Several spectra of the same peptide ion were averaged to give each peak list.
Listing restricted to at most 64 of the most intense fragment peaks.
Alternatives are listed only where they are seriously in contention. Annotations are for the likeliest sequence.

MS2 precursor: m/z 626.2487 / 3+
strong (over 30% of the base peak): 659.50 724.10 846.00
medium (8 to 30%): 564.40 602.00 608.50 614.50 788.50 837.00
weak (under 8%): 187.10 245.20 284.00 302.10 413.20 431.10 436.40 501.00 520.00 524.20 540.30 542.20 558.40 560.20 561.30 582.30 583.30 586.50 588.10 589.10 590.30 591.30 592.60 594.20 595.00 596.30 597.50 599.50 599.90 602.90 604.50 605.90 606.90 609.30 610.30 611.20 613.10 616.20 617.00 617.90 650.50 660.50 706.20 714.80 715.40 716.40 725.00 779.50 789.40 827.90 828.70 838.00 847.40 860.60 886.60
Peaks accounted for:
y14 2+ 846.00
y12 2+ 724.10
y11 2+ 659.50
y13 2+ 788.50
y10 2+ 602.00
y14 3+ 564.40
y14-H2O 2+ 837.00
b5 560.20
b3 302.10
b4 431.10
b5-H2O 542.20
y8 2+ 501.00
b3-H2O 284.00
b5 iso1 561.30
Best candidate: DADEEDSDEETSHLER (0.99)
Modified residues: none | Calculated monoisotopic mass: 1875.7242 Da | Share of listed intensity explained: 65% | Order not fixed by the main ion series: D1-A2, S7-D8, E9-R16

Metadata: The sample analysed here came from Rattus norvegicus. The peptide ions were fragmented by CID. Fragment masses are of low resolution, good to about 0.5 m/z.